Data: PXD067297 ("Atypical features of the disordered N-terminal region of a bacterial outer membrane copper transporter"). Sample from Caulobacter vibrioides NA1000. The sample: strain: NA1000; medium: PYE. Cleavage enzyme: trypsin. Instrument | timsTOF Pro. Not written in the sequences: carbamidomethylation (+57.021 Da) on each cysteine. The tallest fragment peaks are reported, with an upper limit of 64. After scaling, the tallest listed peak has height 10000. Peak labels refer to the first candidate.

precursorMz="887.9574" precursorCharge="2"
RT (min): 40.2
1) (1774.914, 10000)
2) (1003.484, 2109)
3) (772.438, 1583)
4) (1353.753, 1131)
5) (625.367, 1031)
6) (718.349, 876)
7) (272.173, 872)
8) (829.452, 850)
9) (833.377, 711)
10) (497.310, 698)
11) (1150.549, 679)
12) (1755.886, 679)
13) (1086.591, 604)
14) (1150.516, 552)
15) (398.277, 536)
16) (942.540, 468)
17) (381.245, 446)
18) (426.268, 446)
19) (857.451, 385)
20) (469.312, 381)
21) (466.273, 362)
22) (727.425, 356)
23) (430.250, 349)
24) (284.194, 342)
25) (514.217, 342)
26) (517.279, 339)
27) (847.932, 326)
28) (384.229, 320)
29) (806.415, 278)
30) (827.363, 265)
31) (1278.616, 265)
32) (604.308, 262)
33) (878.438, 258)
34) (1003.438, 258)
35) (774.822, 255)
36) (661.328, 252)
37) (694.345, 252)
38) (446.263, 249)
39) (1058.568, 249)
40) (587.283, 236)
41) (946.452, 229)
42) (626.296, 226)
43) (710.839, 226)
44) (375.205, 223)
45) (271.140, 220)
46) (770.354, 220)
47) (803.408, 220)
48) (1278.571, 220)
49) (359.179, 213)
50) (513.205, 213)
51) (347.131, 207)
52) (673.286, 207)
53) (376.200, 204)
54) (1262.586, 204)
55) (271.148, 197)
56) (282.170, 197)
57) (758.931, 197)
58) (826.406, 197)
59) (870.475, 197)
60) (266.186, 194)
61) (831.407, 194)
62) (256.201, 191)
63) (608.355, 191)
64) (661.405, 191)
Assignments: 272.173 = y2 +PR, 517.279 = y5 +SSA, 604.308 = y6 +S, 661.328 = y7 +G, 718.349 = y8 +G, 833.377 = y9 +D, 946.452 = y10 +L, 1003.484 = y11 +G, 1150.549 = y12 +F, 1278.616 = y13 +Q, 710.839 = y15++ +AA, 831.407 = y18++ +GLA, 284.194 = b3 +LGL, 426.268 = b5 +AA, 497.310 = b6 +A, 625.367 = b7 +Q, 772.438 = b8 +F, 829.452 = b9 +G, 942.540 = b10 +L, 587.283 = y6-NH3, 266.186 = b3-H2O, 256.201 = a3, 398.277 = a5, 469.312 = a6, 1774.914 = precursor, 271.140 = int AAQ
Shortlist:
- LGLAAAQFGLDGGSSSAPR, 0.99
Theoretical neutral mass: 1773.9010 Da
Explained intensity: 68%
Bonds covered: 14 of 18
Protein match: Bifunctional regulator KidO (kidO, A0A0H3CDS3)
Taxon: Caulobacter vibrioides
Residues whose order the peaks leave open: G2-L3, S15-A17, P18-R19